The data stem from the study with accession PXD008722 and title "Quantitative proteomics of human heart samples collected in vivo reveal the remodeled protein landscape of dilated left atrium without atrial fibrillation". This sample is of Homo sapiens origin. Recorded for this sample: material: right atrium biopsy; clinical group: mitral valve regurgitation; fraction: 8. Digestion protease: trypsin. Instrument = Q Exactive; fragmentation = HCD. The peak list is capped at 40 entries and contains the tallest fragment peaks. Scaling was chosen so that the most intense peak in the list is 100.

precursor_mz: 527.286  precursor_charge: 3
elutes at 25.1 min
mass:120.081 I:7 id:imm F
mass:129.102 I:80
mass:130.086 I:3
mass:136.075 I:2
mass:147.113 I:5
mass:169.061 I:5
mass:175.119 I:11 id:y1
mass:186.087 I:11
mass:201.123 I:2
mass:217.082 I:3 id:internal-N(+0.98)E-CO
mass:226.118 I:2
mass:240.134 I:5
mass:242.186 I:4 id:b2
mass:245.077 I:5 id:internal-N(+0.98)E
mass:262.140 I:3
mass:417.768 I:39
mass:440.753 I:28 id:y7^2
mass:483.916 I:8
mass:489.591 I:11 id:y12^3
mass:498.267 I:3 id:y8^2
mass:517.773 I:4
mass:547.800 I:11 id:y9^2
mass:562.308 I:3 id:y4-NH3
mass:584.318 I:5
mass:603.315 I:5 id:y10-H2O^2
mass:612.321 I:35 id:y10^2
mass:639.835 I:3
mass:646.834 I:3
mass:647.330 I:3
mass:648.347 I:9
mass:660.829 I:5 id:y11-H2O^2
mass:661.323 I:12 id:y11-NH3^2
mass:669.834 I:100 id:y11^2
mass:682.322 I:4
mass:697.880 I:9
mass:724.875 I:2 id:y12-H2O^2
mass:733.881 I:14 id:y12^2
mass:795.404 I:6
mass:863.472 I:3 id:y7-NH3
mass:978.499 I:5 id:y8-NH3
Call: IKN(+0.98)EVDSTLTFRR (0.99)
PTMs: deamidation on N3 | Monoisotopic mass: 1578.8366 Da | Explained intensity: 56% | Backbone bonds with an ion: 7 of 12 | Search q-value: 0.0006 | Source protein: Succinate dehydrogenase [ubiquinone] iron-sulfur subunit, mitochondrial (SDHB, P21912) | Protein's organism: Homo sapiens | Neutral mass: 1578.836 Da | Order not fixed by the main ion series: S7-R12